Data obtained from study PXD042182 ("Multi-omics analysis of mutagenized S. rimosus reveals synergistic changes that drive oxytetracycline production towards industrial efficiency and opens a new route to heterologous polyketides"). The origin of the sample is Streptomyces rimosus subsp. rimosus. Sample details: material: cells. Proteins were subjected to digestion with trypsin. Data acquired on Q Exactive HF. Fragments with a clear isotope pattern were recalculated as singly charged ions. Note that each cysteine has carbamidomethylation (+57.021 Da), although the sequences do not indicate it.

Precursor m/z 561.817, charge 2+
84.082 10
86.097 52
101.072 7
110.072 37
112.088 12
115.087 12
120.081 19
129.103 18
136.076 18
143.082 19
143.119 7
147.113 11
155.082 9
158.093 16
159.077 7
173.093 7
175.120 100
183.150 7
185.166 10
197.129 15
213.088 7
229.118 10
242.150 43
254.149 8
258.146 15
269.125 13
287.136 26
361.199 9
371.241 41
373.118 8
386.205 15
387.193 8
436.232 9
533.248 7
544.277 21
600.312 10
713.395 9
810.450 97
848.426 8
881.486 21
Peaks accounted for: 175.12 (y1+), 810.45 (y7+), 86.10 (Imm-L/I), 242.15 (b3+), 371.24 (y3+), 881.49 (y8+), 143.08 (b2+), 158.09 (y1-NH3+), 197.13 (internal-PV), 115.09 (a2+), 112.09 (Imm-R-NH3), 600.31 (y5+), 713.40 (y6+), 213.09 (internal-DP)
Proposed peptides:
  AAVAPLNDPVR, confident
PTMs: none
Explained intensity: 58%
Protein match: Putative 4-hydroxy-4-methyl-2-oxoglutarate aldolase (proA1, A0ABY3YV74)
Residues: 129-139
Taxon: Streptomyces rimosus
Residues the ladder does not order: N7-D8, P9-V10